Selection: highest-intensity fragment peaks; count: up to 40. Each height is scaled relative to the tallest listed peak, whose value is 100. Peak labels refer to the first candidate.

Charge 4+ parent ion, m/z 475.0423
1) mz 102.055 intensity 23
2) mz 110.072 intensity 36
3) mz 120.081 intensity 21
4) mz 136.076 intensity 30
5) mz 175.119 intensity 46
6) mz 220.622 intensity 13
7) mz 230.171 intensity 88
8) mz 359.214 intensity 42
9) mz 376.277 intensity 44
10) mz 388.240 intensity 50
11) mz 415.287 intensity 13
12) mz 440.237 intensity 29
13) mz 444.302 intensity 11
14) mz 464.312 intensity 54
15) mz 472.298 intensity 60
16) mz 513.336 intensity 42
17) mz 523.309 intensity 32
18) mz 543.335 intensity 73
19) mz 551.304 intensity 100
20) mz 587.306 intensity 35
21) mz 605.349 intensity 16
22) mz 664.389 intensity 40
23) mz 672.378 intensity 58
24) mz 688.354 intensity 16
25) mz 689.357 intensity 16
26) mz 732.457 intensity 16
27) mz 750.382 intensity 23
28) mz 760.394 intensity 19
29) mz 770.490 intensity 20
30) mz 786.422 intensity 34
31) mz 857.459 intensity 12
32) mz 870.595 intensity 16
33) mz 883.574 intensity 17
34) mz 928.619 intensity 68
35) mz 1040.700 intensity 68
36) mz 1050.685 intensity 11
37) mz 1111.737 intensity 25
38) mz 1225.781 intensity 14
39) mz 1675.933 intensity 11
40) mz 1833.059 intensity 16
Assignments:
230.171,intact tag
543.335,b3
1040.700,y5
472.298,b2
672.378,b4
464.312,y4²⁺
376.277,y1
359.214,b1
513.336,y2
110.072,imm. H
786.422,b5
1111.737,y6
102.055,imm. E
870.595,y3
1225.781,y7
415.287,internal GK[TMT6plex]
857.459,b6
444.302,a2
Ranking:
#1 [TMT6plex]-EIAENALGK[TMT6plex]HK[TMT6plex] (confidence 99%)
Mods: a TMT 6/10/11-plex tag on the N-terminus, a TMT 6/10/11-plex tag on K9 and a TMT 6/10/11-plex tag on K11
Theoretical neutral mass: 1896.1401 Da
Share of listed intensity explained: 52%
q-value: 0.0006
Species: Homo sapiens

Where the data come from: Organism of origin: Homo sapiens. The proteins had been digested by trypsin. Source instrument: Q Exactive HF-X. Where isotope peaks gave a fragment's charge, it was converted to its singly charged m/z.